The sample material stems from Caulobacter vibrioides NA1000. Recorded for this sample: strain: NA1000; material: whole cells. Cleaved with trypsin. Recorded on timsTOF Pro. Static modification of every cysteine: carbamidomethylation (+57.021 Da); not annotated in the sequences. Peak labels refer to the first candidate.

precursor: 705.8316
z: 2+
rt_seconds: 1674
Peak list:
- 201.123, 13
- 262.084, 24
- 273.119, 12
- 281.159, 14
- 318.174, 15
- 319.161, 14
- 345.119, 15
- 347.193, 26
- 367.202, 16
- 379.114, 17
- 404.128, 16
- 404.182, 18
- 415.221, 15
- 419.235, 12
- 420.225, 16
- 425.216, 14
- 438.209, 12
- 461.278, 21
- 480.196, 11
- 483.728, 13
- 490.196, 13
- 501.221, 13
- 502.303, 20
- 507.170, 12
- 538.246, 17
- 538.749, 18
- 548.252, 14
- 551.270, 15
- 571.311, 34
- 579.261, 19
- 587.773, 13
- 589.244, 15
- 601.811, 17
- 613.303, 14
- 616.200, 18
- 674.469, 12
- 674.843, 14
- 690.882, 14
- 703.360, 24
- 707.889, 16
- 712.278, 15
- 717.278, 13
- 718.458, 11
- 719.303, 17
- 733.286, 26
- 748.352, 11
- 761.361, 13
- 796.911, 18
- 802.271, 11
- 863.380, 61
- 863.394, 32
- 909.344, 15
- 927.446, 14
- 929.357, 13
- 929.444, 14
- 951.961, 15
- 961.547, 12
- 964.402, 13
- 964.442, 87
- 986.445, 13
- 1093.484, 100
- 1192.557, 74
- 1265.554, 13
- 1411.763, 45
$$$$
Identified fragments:
347.19: y3
490.20: int VETC
538.25: y9-H2O^2
538.75: y9-H2O^2 isotope
571.31: y5-NH3
587.77: y10-H2O^2
703.36: y6
863.39: y7
964.44: y8
1093.48: y9
1192.56: y10
Interpretation: AFVETCDQLAQ[+0.9840]K - 95%
PTMs: deamidation on Q11 | Calculated mass: 1409.6497 Da | Mass error: -0.7 ppm | Explained intensity: 34% | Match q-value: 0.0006 | Organism: Caulobacter vibrioides | Observed mass: 1409.649 Da